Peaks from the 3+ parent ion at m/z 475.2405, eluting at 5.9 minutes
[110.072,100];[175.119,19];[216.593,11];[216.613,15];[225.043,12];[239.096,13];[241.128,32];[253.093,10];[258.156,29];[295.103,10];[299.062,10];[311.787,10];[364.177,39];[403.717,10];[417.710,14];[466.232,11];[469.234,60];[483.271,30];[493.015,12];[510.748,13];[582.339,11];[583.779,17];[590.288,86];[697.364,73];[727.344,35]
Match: TRPQVDHDAQTR
Posterior probability: 99%
Competing matches: -
Modifications: none
Elemental formula: C57H94N22O21
Calculated mass: 1422.6964 Da
Error: +2.3 ppm
Observed mass: 1422.700 Da
Residues the ladder does not order: T1-R2, P3-Q4, D8-A9, Q10-T11
Fragment annotation:
m/z 110.072: imm. H
m/z 175.119: y1
m/z 241.128: b2-NH3
m/z 253.093: internal DH
m/z 258.156: b2
m/z 364.177: y6²⁺
m/z 417.710: b7²⁺
m/z 466.232: b4-NH3
m/z 469.234: precursor-H2O³⁺
m/z 483.271: b4
m/z 510.748: b9²⁺
m/z 582.339: b5
m/z 583.779: y10²⁺
m/z 590.288: y5
m/z 697.364: b6
m/z 727.344: y6

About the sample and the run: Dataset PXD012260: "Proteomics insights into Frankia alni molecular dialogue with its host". Species of origin: Frankia alni ACN14a. Experimental condition: strain: ACN14a. Peptides were produced with trypsin as the protease. Instrument = Q Exactive.